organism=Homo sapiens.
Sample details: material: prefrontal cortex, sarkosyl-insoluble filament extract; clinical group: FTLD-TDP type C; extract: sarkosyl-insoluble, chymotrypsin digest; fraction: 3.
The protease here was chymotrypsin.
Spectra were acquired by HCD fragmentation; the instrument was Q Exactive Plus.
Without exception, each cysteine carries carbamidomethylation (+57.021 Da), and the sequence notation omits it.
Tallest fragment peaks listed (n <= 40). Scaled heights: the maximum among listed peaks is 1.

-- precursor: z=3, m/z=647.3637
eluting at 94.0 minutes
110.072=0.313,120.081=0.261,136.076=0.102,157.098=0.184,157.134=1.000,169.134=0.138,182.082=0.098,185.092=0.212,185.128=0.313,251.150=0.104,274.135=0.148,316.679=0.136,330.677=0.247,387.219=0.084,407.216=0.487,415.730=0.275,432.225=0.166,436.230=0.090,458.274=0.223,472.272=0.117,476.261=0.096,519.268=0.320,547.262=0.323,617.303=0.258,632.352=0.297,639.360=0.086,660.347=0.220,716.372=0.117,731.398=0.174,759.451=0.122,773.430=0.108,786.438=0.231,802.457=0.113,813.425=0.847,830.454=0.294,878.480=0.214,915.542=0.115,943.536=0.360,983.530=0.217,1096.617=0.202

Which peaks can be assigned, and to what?
110.072 immonium H, 136.076 immonium Y, 157.098 VG internal, 157.134 a2, 182.082 y1, 185.092 PS internal, 185.128 b2, 251.150 HI internal, 407.216 y7^2, 432.225 y3, 436.230 GQHI internal, 476.261 PQHI internal, 519.268 PVGQH internal, 547.262 PSPQH internal, 617.303 y5, 632.352 PVGQHI internal, 660.347 PSPQHI internal, 716.372 y6, 786.438 y14^2, 813.425 y7, 878.480 y16^2, 983.530 y9, 1096.617 y10

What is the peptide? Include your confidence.
ALPSPQHILGLPVGQHIY
Reliability: 99%
Runners-up: nothing close